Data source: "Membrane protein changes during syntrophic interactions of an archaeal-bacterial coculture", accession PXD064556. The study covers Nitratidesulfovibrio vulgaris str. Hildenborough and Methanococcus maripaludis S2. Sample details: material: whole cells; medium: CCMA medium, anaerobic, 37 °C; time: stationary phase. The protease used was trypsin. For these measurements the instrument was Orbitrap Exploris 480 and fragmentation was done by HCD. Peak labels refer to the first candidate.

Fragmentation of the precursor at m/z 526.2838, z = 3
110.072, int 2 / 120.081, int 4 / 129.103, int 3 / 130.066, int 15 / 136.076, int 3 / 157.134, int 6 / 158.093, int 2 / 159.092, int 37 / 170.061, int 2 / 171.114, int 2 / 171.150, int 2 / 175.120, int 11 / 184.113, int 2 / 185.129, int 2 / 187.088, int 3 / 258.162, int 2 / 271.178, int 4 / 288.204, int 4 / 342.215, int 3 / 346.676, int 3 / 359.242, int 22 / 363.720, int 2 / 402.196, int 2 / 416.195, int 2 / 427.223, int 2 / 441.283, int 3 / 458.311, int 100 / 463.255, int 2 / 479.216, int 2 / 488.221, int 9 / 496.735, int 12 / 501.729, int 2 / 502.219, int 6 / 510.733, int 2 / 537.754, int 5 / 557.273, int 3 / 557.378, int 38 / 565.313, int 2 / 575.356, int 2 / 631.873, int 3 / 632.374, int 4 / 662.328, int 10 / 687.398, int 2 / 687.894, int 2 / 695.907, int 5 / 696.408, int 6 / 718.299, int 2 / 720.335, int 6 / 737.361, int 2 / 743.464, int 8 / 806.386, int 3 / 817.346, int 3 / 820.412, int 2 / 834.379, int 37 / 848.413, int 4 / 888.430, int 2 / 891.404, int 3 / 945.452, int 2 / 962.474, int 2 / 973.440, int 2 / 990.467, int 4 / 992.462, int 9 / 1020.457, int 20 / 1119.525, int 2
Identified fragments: imm. Y at 136.08; internal AL-CO at 157.13; y1-NH3 at 158.09; imm. W at 159.09; internal VA at 171.11; y1 at 175.12; internal AL at 185.13; y2-NH3 at 271.18; y2 at 288.20; y3-NH3 at 342.22; y3 at 359.24; y6-NH3++ at 363.72; y4-NH3 at 441.28; y4 at 458.31; b8-H2O++ at 501.73; b8-NH3++ at 502.22; b8++ at 510.73; b5 at 557.27; y5 at 557.38; b6 at 720.34; y6 at 743.46; a7 at 806.39; b7-NH3 at 817.35; b7 at 834.38; a8 at 992.46; b8 at 1020.46; b9 at 1119.53
Best candidate: GDIRDYNWVVALR
Posterior probability: 98%
Modifications: none; Elemental formula: C71H109N21O20; Theoretical neutral mass: 1575.8158 Da; Precursor error: +8.7 ppm; Explained intensity: 72%; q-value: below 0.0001; Protein match: GMP synthase [glutamine-hydrolyzing] subunit B (guaAB, Q6LYU3); Position in protein: 246-258